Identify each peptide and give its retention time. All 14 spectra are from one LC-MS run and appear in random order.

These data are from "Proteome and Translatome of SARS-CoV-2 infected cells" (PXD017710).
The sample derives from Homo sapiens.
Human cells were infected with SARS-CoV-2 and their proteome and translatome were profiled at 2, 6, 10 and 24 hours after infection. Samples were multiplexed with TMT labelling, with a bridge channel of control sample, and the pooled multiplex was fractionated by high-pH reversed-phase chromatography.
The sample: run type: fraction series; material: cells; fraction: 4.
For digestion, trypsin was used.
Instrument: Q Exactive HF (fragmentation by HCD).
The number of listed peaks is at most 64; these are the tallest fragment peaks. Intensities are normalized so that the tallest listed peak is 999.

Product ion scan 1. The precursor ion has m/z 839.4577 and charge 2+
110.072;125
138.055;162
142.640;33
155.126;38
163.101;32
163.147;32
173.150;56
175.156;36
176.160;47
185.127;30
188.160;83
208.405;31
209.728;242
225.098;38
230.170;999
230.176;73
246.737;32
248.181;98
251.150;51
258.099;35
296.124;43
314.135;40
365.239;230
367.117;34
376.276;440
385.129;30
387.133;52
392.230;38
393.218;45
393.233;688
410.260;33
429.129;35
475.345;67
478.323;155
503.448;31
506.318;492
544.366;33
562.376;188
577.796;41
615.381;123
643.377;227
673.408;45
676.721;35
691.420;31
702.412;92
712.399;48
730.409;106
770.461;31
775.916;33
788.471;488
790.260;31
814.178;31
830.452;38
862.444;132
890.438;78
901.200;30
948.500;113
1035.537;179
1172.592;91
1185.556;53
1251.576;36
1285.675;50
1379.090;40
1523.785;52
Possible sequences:
1) (+229.16)-YLHSC(+57.02)PESVK(+229.16) (high)
Fragment ions: 230.17 (cleaved tag); 393.23 (b(1)+); 506.32 (b(2)+); 788.47 (y(5)+); 376.28 (y(1)+); 365.24 (a(1)+); 643.38 (b(3)+); 562.38 (y(3)+); 1035.54 (y(7)+); 478.32 (a(2)+); 862.44 (a(5)+); 110.07 (imm(H)); 615.38 (a(3)+); 948.50 (y(6)+); 730.41 (b(4)+); 702.41 (a(4)+); 1172.59 (y(8)+); 890.44 (b(5)+); 475.35 (y(2)+); 1185.56 (b(8)-H2O+); 387.13 (internal-C(+57.02)PE); 251.15 (internal-LH); 1285.68 (y(9)+); 712.40 (b(4)-H2O+); 673.41 (y(4)-H2O+); 296.12 (internal-PES-H2O); 577.80 (y(8)-H2O++); 314.14 (internal-PES); 225.10 (internal-HS); 830.45 (precursor-H2O++); 367.12 (internal-HSC(+57.02)-H2O); 544.37 (y(3)-H2O+); 691.42 (y(4)+); 770.46 (y(5)-H2O+); 385.13 (internal-HSC(+57.02))
RT (min): 33.8

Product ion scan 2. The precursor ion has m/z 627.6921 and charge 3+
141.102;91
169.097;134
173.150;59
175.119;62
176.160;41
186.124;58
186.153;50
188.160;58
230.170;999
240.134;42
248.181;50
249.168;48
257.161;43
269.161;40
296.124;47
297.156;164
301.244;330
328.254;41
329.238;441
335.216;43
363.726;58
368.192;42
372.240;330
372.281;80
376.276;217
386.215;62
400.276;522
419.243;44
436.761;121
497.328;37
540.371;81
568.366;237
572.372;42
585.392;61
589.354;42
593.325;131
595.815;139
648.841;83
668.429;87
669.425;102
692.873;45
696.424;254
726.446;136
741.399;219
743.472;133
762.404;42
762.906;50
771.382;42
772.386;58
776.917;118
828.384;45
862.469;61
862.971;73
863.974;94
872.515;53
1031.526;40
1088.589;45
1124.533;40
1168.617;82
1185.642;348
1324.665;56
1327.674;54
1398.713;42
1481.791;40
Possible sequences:
1) (+229.16)-VAPAQPSEEGPGRK(+229.16) (high)
Fragment ions: 230.17 (cleaved tag); 400.28 (b(2)+); 329.24 (b(1)+); 1185.64 (y(9)+); 301.24 (a(1)+); 372.24 (y(5)++); 696.42 (b(5)+); 568.37 (b(4)+); 741.40 (y(12)++); 376.28 (y(1)+); 297.16 (internal-PAQ); 726.45 (y(5)-NH3+); 169.10 (internal-AP); 743.47 (y(5)+); 593.33 (y(9)++); 436.76 (y(6)++); 776.92 (y(13)++); 669.43 (y(4)-NH3+); 141.10 (internal-AP-CO); 668.43 (a(5)+); 648.84 (y(10)-NH3++); 1168.62 (y(9)-NH3+); 540.37 (a(4)+); 372.28 (a(2)+); 363.73 (y(5)-NH3++); 872.52 (y(6)+); 1088.59 (y(8)+); 692.87 (y(11)++); 335.22 (y(4)-NH3++); 368.19 (internal-APAQ); 240.13 (internal-APA); 572.37 (y(3)-NH3+); 1481.79 (y(12)+); 497.33 (b(3)+)
RT (min): 23.7

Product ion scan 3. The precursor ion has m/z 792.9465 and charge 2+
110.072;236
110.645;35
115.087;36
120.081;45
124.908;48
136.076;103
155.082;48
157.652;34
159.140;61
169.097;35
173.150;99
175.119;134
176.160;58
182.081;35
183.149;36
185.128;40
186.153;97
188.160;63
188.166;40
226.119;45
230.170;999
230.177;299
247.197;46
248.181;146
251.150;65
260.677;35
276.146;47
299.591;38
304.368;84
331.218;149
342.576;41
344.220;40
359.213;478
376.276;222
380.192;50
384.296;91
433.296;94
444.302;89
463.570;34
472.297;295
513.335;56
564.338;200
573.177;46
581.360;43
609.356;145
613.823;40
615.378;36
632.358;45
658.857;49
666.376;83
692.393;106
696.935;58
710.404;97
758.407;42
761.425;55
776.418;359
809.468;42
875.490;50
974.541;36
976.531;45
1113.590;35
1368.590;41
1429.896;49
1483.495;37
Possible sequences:
1) (+229.16)-EIHTVPDMGK(+229.16) (high)
Fragment ions: 230.17 (cleaved tag); 359.21 (b(1)+); 776.42 (y(5)+); 472.30 (b(2)+); 110.07 (imm(H)); 376.28 (y(1)+); 564.34 (y(3)+); 331.22 (a(1)+); 609.36 (b(3)+); 692.39 (b(4)-H2O+); 710.40 (b(4)+); 433.30 (y(2)+); 444.30 (a(2)+); 251.15 (internal-IH); 875.49 (y(6)+); 976.53 (y(7)+); 581.36 (a(3)+); 758.41 (y(5)-H2O+); 809.47 (b(5)+); 1113.59 (y(8)+)
RT (min): 47.0

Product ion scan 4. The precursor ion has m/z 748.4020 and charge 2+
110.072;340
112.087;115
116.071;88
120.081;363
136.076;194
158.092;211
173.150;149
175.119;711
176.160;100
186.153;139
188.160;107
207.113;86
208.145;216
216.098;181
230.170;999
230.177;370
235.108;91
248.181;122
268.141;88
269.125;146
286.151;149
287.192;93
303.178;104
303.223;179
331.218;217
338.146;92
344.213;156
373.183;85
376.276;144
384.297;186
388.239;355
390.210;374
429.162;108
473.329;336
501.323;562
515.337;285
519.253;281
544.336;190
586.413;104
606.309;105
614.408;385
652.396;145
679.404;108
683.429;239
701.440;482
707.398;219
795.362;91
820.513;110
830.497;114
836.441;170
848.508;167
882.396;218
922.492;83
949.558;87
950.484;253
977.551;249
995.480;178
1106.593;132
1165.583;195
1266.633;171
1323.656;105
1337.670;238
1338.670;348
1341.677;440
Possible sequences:
1) (+229.16)-TGLLSFEESQR (high)
Fragment ions: 230.17 (cleaved tag); 175.12 (y(1)+); 501.32 (b(3)+); 701.44 (b(5)+); 614.41 (b(4)+); 390.21 (y(3)+); 120.08 (imm(F)); 388.24 (b(2)+); 473.33 (a(3)+); 519.25 (y(4)+); 977.55 (b(7)+); 683.43 (b(5)-H2O+); 882.40 (y(7)+); 331.22 (b(1)+); 158.09 (y(1)-NH3+); 1165.58 (y(10)+); 216.10 (internal-SQ); 303.22 (a(1)+); 995.48 (y(8)+); 848.51 (b(6)+); 286.15 (y(2)-NH3+); 1106.59 (b(8)+); 112.09 (imm(R-NH3)); 830.50 (b(6)-H2O+); 820.51 (a(6)+); 586.41 (a(4)+); 303.18 (y(2)+); 795.36 (y(6)+); 235.11 (internal-SF); 949.56 (a(7)+); 207.11 (internal-SF-CO); 373.18 (y(3)-NH3+)
RT (min): 71.6

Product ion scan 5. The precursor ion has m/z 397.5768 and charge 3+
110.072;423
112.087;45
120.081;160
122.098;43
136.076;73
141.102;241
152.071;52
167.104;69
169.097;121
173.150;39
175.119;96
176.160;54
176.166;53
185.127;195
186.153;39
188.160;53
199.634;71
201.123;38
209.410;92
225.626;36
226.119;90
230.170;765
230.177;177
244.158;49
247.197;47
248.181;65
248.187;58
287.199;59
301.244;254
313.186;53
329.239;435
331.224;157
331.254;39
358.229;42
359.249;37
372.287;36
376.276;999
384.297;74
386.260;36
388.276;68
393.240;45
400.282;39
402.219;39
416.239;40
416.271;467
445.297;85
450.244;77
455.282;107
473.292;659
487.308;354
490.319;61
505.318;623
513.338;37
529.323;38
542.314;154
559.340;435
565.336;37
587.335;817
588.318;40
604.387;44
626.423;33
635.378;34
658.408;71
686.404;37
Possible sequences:
1) (+229.16)-VSGNVEK(+229.16) (high)
Fragment ions: 376.28 (y(1)+); 587.34 (b(4)+); 230.17 (cleaved tag); 473.29 (b(3)+); 505.32 (y(2)+); 416.27 (b(2)+); 329.24 (b(1)+); 559.34 (a(4)+); 487.31 (y(2)-H2O+); 301.24 (a(1)+); 455.28 (b(3)-H2O+); 445.30 (a(3)+); 658.41 (a(5)+); 388.28 (a(2)+); 244.16 (y(2)-H2O++); 604.39 (y(3)+); 359.25 (y(1)-NH3+); 686.40 (b(5)+)
RT (min): 24.6

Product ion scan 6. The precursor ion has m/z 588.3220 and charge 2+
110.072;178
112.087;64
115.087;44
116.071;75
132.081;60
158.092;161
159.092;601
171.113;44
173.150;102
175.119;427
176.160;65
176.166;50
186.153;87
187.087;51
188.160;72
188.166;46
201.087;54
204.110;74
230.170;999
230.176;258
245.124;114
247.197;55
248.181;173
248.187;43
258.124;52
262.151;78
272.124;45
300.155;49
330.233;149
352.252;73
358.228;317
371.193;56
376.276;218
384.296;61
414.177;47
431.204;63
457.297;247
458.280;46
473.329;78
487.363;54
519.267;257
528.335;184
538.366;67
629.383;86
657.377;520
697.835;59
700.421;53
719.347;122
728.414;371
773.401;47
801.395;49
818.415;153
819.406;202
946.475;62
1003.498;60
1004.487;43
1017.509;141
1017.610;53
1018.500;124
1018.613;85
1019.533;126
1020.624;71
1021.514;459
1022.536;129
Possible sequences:
1) (+229.16)-QVAEAWSR (high)
Fragment ions: 230.17 (cleaved tag); 159.09 (imm(W)); 657.38 (b(4)+); 175.12 (y(1)+); 728.41 (b(5)+); 358.23 (b(1)+); 519.27 (y(4)+); 457.30 (b(2)+); 528.34 (b(3)+); 158.09 (y(1)-NH3+); 818.42 (y(7)+); 330.23 (a(1)+); 719.35 (y(6)+); 245.12 (y(2)-NH3+); 629.38 (a(4)+); 262.15 (y(2)+); 112.09 (imm(R-NH3)); 431.20 (y(3)-NH3+); 371.19 (internal-VAEA); 201.09 (internal-AE); 700.42 (a(5)+); 258.12 (internal-AW); 801.40 (y(7)-NH3+); 300.16 (internal-VAE); 272.12 (internal-AEA); 171.11 (internal-VA)
RT (min): 33.7

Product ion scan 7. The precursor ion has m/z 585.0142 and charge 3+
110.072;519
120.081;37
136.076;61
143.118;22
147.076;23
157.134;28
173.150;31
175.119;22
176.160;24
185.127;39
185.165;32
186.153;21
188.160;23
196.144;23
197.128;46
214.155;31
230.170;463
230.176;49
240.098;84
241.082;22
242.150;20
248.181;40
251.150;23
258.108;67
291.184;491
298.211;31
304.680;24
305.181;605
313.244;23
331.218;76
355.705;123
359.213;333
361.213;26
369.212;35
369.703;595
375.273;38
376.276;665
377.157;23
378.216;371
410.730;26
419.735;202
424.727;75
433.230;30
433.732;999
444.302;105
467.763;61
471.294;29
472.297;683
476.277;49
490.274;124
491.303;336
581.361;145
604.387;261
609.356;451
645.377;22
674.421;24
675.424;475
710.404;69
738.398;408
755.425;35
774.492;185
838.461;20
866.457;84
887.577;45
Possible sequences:
1) (+229.16)-ELHEQLVALDK(+229.16) (high)
Fragment ions: 433.73 (b(5)++); 472.30 (b(2)+); 376.28 (y(1)+); 305.18 (b(3)++); 369.70 (b(4)++); 110.07 (imm(H)); 675.42 (y(4)+); 230.17 (cleaved tag); 609.36 (b(3)+); 738.40 (b(4)+); 491.30 (y(2)+); 359.21 (b(1)+); 604.39 (y(3)+); 774.49 (y(5)+); 581.36 (a(3)+); 490.27 (b(6)++); 444.30 (a(2)+); 240.10 (internal-EQ-H2O); 866.46 (b(5)+); 331.22 (a(1)+); 424.73 (b(5)-H2O++); 710.40 (a(4)+); 258.11 (internal-EQ); 887.58 (y(6)+); 185.13 (internal-AL); 214.16 (internal-QL-CO); 157.13 (internal-AL-CO); 251.15 (internal-LH); 242.15 (internal-QL); 838.46 (a(5)+)
RT (min): 67.4

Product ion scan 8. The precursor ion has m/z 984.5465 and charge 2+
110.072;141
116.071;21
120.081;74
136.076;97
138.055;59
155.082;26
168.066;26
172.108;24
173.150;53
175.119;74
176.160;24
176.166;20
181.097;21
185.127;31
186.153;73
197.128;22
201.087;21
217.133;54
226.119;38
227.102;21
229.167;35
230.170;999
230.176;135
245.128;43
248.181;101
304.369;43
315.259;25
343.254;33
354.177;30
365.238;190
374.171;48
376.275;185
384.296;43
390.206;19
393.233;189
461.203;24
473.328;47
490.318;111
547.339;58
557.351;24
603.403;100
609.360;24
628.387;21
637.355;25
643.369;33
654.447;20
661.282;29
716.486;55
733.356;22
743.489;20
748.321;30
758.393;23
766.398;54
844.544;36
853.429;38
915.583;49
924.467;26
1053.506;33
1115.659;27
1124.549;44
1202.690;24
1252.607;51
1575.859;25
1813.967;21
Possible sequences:
1) (+229.16)-YPFESAEAQLLNK(+229.16) (high)
Fragment ions: 230.17 (cleaved tag); 365.24 (a(1)+); 393.23 (b(1)+); 376.28 (y(1)+); 490.32 (y(2)+); 603.40 (y(3)+); 136.08 (imm(Y)); 120.08 (imm(F)); 716.49 (y(4)+); 766.40 (b(4)+); 1252.61 (b(9)+); 915.58 (y(6)+); 374.17 (internal-PFE); 1124.55 (b(8)+); 853.43 (b(5)+); 844.54 (y(5)+); 1053.51 (b(7)+); 661.28 (internal-PFESAE); 1115.66 (y(8)+); 924.47 (b(6)+); 637.36 (b(3)+); 1575.86 (y(12)+); 1202.69 (y(9)+); 461.20 (internal-PFES); 609.36 (a(3)+)
RT (min): 110.1

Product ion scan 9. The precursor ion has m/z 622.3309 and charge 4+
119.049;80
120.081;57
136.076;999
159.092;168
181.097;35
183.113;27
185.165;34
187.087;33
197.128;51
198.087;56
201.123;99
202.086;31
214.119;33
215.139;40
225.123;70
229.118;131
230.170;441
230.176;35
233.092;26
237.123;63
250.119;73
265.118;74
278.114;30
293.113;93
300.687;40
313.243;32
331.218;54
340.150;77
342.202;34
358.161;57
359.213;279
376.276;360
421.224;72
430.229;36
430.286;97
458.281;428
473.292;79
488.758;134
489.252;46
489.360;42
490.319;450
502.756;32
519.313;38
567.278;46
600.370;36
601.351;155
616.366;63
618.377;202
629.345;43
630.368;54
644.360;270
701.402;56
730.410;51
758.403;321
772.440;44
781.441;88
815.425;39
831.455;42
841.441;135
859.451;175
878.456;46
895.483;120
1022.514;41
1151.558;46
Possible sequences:
1) (+229.16)-EVWNTYELDLVNYQNK(+229.16) (high)
Fragment ions: 136.08 (imm(Y)); 490.32 (y(2)+); 230.17 (cleaved tag); 458.28 (b(2)+); 376.28 (y(1)+); 758.40 (b(4)+); 359.21 (b(1)+); 644.36 (b(3)+); 618.38 (y(3)+); 859.45 (b(5)+); 159.09 (imm(W)); 601.35 (y(3)-NH3+); 841.44 (b(5)-H2O+); 229.12 (internal-LD); 895.48 (y(5)+); 201.12 (internal-LD-CO); 430.29 (a(2)+); 293.11 (internal-YE); 781.44 (y(4)+); 473.29 (y(2)-NH3+); 340.15 (internal-ELD-H2O); 265.12 (internal-TY); 250.12 (internal-NY-CO); 237.12 (internal-TY-CO); 616.37 (a(3)+); 358.16 (internal-ELD); 331.22 (a(1)+); 730.41 (a(4)+); 1151.56 (b(7)+); 878.46 (y(5)-NH3+); 831.46 (a(5)+); 1022.51 (b(6)+); 600.37 (y(3)-H2O+); 342.20 (internal-LDL); 214.12 (internal-VN); 278.11 (internal-NY)
RT (min): 118.4

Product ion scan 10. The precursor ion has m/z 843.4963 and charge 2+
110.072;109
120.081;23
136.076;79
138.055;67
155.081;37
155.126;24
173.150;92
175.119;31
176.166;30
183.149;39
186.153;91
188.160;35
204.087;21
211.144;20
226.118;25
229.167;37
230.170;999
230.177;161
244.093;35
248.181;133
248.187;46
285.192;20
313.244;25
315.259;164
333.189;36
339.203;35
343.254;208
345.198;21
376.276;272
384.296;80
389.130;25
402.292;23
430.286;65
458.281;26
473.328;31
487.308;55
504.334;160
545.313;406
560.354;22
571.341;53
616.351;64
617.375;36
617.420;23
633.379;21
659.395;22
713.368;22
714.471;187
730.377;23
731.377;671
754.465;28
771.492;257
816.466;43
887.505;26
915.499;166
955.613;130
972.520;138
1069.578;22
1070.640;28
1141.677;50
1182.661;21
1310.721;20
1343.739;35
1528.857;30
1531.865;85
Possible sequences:
1) (+229.16)-LSDADLAGPLQK(+229.16) (high)
Fragment ions: 230.17 (cleaved tag); 731.38 (b(5)+); 545.31 (b(3)+); 376.28 (y(1)+); 771.49 (y(5)+); 343.25 (b(1)+); 714.47 (y(4)+); 915.50 (b(7)+); 315.26 (a(1)+); 504.33 (y(2)+); 972.52 (b(8)+); 955.61 (y(7)+); 430.29 (b(2)+); 616.35 (b(4)+); 487.31 (y(2)-NH3+); 571.34 (y(9)++); 1141.68 (y(9)+); 183.15 (internal-PL-CO); 155.08 (internal-GP); 339.20 (internal-PLQ); 1343.74 (y(11)+); 1070.64 (y(8)+); 754.47 (y(5)-NH3+); 887.51 (a(7)+); 389.13 (internal-SDAD); 226.12 (internal-AGP); 402.29 (a(2)+); 617.42 (y(3)+); 1069.58 (b(9)+); 713.37 (b(5)-H2O+); 1182.66 (b(10)+); 1310.72 (b(11)+); 211.14 (internal-PL)
RT (min): 86.5

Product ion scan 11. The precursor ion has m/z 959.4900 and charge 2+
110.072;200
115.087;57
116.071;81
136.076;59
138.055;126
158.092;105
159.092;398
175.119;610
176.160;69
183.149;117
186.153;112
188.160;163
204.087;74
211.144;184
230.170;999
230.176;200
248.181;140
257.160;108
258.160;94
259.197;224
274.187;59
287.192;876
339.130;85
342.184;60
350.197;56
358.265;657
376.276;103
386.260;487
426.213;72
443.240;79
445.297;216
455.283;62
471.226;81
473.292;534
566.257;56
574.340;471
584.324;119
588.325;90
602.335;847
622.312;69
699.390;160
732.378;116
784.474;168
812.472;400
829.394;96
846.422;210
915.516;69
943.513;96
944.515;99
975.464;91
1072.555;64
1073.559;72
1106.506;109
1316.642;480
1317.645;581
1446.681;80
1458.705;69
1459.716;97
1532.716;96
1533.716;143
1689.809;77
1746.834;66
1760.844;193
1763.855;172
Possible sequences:
1) (+229.16)-GVSEPLMENGSGAWVR (high)
Fragment ions: 230.17 (cleaved tag); 287.19 (b(1)+); 602.34 (b(4)+); 358.27 (a(2)+); 175.12 (y(1)+); 1317.65 (y(12)+ M+1); 473.29 (b(3)+); 386.26 (b(2)+); 1316.64 (y(12)+); 574.34 (a(4)+); 812.47 (b(6)+); 159.09 (imm(W)); 259.20 (a(1)+); 445.30 (a(3)+); 846.42 (y(8)+); 211.14 (internal-PL); 784.47 (a(6)+); 699.39 (b(5)+); 1533.72 (y(14)+ M+1); 584.32 (b(4)-H2O+); 183.15 (internal-PL-CO); 732.38 (y(7)+); 1106.51 (y(10)+); 257.16 (y(2)-NH3+); 158.09 (y(1)-NH3+); 944.52 (b(7)+ M+1); 1459.72 (b(13)+ M+1); 829.39 (y(8)-NH3+); 1532.72 (y(14)+); 943.51 (b(7)+); 975.46 (y(9)+); 588.33 (y(5)+); 471.23 (internal-EPLM); 443.24 (y(3)-NH3+); 1073.56 (b(8)+ M+1); 1458.71 (b(13)+); 915.52 (a(7)+); 1072.56 (b(8)+); 455.28 (b(3)-H2O+); 342.18 (internal-PLM); 274.19 (y(2)+)
RT (min): 78.8

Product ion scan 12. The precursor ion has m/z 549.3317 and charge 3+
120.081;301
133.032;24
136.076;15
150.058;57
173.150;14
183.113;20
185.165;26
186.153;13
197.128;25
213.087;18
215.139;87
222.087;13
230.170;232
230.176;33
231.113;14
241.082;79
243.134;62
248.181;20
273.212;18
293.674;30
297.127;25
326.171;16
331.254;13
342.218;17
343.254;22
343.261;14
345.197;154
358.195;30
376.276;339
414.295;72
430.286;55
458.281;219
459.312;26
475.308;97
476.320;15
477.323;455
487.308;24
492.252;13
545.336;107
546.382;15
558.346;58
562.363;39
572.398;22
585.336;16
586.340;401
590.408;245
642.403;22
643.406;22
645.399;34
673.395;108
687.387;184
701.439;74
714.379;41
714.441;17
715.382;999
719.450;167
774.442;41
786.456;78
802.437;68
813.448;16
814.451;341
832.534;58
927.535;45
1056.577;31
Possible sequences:
1) (+229.16)-DLQEVIELTK(+229.16) (high)
Fragment ions: 715.38 (b(4)+); 477.32 (y(2)+); 586.34 (b(3)+); 814.45 (b(5)+); 376.28 (y(1)+); 590.41 (y(3)+); 230.17 (cleaved tag); 458.28 (b(2)+); 687.39 (a(4)+); 719.45 (y(4)+); 345.20 (b(1)+); 215.14 (internal-LT); 786.46 (a(5)+); 701.44 (y(4)-H2O+); 243.13 (internal-IE); 832.53 (y(5)+); 558.35 (a(3)+); 430.29 (a(2)+); 927.54 (b(6)+); 1056.58 (b(7)+); 459.31 (y(2)-H2O+); 197.13 (internal-LT-H2O); 572.40 (y(3)-H2O+)
RT (min): 113.0

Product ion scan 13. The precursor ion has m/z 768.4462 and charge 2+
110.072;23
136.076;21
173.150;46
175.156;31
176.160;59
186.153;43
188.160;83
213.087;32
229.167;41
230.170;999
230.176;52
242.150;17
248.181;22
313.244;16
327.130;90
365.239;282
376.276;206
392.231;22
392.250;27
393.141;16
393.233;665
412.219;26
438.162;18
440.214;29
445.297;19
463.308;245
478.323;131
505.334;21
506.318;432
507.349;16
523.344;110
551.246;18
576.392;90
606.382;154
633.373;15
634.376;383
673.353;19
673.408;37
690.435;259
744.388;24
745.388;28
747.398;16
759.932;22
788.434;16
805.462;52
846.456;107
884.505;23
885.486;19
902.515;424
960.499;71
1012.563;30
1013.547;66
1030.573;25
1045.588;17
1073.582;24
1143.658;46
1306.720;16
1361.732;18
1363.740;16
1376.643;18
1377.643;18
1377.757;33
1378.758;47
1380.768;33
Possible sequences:
1) (+229.16)-YLQPDNLSK(+229.16) (high)
Fragment ions: 230.17 (cleaved tag); 393.23 (b(1)+); 506.32 (b(2)+); 902.52 (y(6)+); 634.38 (b(3)+); 365.24 (a(1)+); 690.44 (y(4)+); 463.31 (y(2)+); 376.28 (y(1)+); 606.38 (a(3)+); 478.32 (a(2)+); 846.46 (b(5)+); 327.13 (internal-PDN); 576.39 (y(3)+); 960.50 (b(6)+); 1013.55 (y(7)-NH3+); 805.46 (y(5)+); 1143.66 (y(8)+); 673.41 (y(4)-NH3+); 213.09 (internal-PD); 1012.56 (y(7)-H2O+); 440.21 (internal-PDNL); 1030.57 (y(7)+); 1073.58 (b(7)+); 884.51 (y(6)-H2O+); 759.93 (precursor-NH3++); 136.08 (imm(Y)); 445.30 (y(2)-H2O+); 885.49 (y(6)-NH3+); 1045.59 (a(7)+); 242.15 (internal-LQ); 788.43 (y(5)-NH3+)
RT (min): 62.2

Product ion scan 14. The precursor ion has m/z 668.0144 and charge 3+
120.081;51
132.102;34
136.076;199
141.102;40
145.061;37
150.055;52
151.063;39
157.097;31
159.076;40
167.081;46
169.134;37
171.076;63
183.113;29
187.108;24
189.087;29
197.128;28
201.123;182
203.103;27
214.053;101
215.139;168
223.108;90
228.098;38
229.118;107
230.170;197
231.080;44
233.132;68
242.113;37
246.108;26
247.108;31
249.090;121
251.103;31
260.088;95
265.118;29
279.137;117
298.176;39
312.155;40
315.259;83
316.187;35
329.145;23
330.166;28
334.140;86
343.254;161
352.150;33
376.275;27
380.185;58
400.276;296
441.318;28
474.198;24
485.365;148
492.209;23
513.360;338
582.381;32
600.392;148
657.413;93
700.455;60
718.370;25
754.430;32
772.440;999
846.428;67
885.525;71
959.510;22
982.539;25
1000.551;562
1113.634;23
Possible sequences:
1) (+229.16)-LGISGDIDLTSASYTM(+15.99)I (high)
Fragment ions: 772.44 (b(6)+); 1000.55 (b(8)+); 513.36 (b(3)+); 400.28 (b(2)+); 136.08 (imm(Y)); 230.17 (cleaved tag); 201.12 (internal-IS); 215.14 (y(2)-CH4SO+); 343.25 (b(1)+); 600.39 (b(4)+); 485.37 (a(3)+); 249.09 (internal-TM(+15.99)); 279.14 (y(2)+); 229.12 (internal-DI); 260.09 (internal-SGD); 657.41 (b(5)+); 223.11 (internal-SY-CO); 334.14 (internal-SYT-H2O); 315.26 (a(1)+); 885.53 (b(7)+); 171.08 (internal-TS-H2O); 380.19 (y(3)+); 231.08 (internal-TM(+15.99)-H2O); 312.16 (internal-DLT-H2O); 159.08 (internal-SA); 228.10 (internal-SAS-H2O); 145.06 (internal-SG); 316.19 (y(3)-CH4SO+); 132.10 (y(1)+); 352.15 (internal-SYT); 582.38 (b(4)-H2O+); 754.43 (b(6)-H2O+); 251.10 (internal-SY); 247.11 (internal-YT-H2O); 183.11 (internal-IS-H2O); 265.12 (internal-YT); 189.09 (internal-TS); 330.17 (internal-DLT); 246.11 (internal-SAS); 982.54 (b(8)-H2O+); 1113.63 (b(9)+)
RT (min): 126.5